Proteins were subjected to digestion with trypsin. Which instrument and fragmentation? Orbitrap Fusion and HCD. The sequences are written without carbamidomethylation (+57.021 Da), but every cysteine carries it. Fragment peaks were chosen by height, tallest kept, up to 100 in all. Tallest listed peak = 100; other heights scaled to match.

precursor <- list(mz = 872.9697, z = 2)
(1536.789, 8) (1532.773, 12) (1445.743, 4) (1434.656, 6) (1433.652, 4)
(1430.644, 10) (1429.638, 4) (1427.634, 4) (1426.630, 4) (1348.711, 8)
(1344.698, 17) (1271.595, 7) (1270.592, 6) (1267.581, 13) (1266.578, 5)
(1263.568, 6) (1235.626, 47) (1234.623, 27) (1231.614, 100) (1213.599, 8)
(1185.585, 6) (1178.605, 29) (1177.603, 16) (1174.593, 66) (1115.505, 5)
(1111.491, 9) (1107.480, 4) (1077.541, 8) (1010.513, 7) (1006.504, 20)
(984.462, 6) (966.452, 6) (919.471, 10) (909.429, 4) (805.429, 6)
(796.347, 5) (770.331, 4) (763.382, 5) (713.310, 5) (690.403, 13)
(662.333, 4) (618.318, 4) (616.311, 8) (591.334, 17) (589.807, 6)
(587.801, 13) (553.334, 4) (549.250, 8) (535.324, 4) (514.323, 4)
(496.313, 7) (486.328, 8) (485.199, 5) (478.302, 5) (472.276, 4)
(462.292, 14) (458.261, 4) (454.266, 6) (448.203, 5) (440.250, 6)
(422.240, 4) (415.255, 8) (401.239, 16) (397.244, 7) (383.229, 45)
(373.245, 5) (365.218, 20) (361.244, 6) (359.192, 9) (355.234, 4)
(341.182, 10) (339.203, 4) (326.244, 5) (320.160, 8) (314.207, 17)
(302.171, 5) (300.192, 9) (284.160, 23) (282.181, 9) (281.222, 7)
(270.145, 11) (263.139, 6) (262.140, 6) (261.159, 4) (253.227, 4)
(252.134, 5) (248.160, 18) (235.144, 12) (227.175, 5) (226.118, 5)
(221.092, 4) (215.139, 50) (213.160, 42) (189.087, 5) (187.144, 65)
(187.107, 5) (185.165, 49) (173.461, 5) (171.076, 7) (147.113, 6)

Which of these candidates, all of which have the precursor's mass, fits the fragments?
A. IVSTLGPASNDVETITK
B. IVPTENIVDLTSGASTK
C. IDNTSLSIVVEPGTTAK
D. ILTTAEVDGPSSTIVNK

A = IVSTLGPASNDVETITK.

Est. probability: 99%
Fragment annotation:
147.113 y1
171.076 internal ST-H2O
185.165 a2
187.107 internal VS
187.144 internal TL-CO
189.087 internal ST
213.160 b2
215.139 internal TL
226.118 internal GPA
248.160 y2
282.181 b3-H2O
284.160 internal STL-H2O
300.192 b3
302.171 internal STL
339.203 internal LGPA
359.192 internal STLG
361.244 y3
373.245 a4
383.229 b4-H2O
401.239 b4
462.292 y4
485.199 internal PASND
486.328 a5
496.313 b5-H2O
514.323 b5
553.334 b6-H2O
587.801 y11(2+)
591.334 y5
616.311 y12(2+)
690.403 y6
805.429 y7
919.471 y8
1006.504 y9
1077.541 y10
1174.593 y11
1213.599 y12-H2O
1231.614 y12
1344.698 y13
1445.743 y14
1532.773 y15